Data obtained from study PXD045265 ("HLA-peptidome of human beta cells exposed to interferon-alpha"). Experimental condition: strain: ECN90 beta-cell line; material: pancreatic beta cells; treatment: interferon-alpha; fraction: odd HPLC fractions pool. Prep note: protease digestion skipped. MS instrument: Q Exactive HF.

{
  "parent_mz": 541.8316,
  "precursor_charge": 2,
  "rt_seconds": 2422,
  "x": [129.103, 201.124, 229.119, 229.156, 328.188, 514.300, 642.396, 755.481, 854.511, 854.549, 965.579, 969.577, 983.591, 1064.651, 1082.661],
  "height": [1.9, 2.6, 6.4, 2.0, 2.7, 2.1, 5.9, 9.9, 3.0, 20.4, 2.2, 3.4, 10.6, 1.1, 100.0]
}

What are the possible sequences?
1. VEVLKREPL (99%)

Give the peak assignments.
- a2, 201.124
- b2, 229.119
- y2, 229.156
- b3, 328.188
- y4, 514.300
- y5, 642.396
- y6, 755.481
- b7, 854.511
- y7, 854.549
- y8-H2O, 965.579
- y8, 983.591
- prec, 1082.661